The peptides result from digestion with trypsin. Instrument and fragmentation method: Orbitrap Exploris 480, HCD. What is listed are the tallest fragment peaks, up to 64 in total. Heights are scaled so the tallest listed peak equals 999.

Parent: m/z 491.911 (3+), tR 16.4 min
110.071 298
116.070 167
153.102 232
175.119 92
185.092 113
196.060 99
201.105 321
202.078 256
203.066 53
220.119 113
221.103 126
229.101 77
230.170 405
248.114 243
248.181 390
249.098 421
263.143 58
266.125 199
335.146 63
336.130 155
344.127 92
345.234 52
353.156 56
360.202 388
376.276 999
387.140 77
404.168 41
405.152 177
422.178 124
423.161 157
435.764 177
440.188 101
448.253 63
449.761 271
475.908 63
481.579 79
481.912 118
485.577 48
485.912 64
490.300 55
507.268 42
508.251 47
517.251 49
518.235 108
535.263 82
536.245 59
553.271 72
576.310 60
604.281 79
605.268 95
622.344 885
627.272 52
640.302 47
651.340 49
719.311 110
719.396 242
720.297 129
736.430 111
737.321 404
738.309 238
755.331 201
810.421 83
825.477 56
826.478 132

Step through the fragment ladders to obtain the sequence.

Precursor (3+) at m/z 491.911: neutral mass 1472.711 Da.

Series: y; read from: C-terminus; start: water plus a proton (19.018):
y1 376.276: +357.258 = K(+229.16)
y3 622.344: +246.068 = a gap consistent with D + M
y4 719.396: +97.052 = P
End of the y ladder to MH+: 754.32 = residues not identified by this step

b series, read from the N-terminus, starting from a proton (1.007):
b2 266.125: +265.118 = a gap consistent with H + Q
b3 353.156: +87.031 = S
b4 440.188: +87.032 = S
b5 553.271: +113.083 = L/I
b6 640.302: +87.031 = S
b7 755.331: +115.029 = D

So far the sequence reads <gap 265.118>SSLSDP<gap 246.068>K(tmt), with masses in place of the unread parts. L = Leu or Ile.

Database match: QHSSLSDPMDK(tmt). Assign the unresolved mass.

Gap 265.118 -> QH (265.117)
Gap 246.068 -> MD (246.067)
Whole peptide: calculated 1472.713 Da, measured 1472.711.

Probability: 0.99
Peak annotations: 110.071 = immonium H, 201.105 = PM-CO internal, 203.066 = SD internal, 229.101 = PM internal, 230.170 = whole tag, 248.114 = b2-H2O, 249.098 = b2-NH3, 266.125 = b2, 335.146 = b3-H2O, 336.130 = b3-NH3, 344.127 = DPM internal, 353.156 = b3, 360.202 = y4++, 376.276 = y1, 422.178 = b4-H2O, 423.161 = b4-NH3, 440.188 = b4, 485.912 = precursor-H2O+++, 535.263 = b5-H2O, 536.245 = b5-NH3, 553.271 = b5, 622.344 = y3, 640.302 = b6, 719.396 = y4, 737.321 = b7-H2O, 738.309 = b7-NH3, 755.331 = b7